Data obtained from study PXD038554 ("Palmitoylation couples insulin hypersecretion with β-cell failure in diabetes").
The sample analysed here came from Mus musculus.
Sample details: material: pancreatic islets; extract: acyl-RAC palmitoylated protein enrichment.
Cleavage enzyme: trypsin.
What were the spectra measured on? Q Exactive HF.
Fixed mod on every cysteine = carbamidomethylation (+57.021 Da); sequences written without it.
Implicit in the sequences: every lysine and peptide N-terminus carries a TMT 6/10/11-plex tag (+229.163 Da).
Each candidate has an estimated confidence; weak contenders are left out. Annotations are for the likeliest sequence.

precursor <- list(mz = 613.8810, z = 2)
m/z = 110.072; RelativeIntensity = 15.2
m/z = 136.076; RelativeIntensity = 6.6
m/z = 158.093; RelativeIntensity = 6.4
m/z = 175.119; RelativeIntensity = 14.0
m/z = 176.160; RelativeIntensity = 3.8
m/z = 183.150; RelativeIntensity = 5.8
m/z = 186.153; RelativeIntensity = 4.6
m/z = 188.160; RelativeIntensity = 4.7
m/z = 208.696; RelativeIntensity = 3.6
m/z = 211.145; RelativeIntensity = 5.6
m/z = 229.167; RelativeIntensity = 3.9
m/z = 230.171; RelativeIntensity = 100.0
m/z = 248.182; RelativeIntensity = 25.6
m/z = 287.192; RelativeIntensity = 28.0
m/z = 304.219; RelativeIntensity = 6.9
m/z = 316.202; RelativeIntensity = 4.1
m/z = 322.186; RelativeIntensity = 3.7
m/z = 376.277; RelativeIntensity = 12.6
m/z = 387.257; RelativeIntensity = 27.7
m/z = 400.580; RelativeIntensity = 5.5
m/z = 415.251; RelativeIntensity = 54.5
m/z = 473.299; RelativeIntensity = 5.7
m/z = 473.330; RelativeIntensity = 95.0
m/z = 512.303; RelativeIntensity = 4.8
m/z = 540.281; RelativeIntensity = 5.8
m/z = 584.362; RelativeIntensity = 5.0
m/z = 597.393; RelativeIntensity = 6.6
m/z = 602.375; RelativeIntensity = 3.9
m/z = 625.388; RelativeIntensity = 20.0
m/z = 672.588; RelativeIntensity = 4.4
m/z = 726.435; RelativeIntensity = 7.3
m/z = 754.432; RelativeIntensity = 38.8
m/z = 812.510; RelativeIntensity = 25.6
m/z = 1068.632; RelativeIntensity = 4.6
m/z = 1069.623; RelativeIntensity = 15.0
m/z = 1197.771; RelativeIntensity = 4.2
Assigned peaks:
  376.277 y1 +K
  473.330 y2 +P
  602.375 y3 +E
  812.510 y5 +PL
  287.192 b1 +G
  415.251 b2 +Q
  512.303 b3 +P
  625.388 b4 +L
  754.432 b5 +E
  584.362 y3-H2O
  387.257 a2
  597.393 a4
  726.435 a5
  183.150 int. PL-CO
  211.145 int. PL
  230.171 cleaved tag
Match: GQPLEPK
Conf.: near certain, 99%
Close rivals: n/a
Molecular formula: C50[13C]8H97N11[15N]2O15
Calculated monoisotopic mass: 1225.7436 Da
Mass error: +3.1 ppm
Matched intensity: 75%
Neutral mass: 1225.747 Da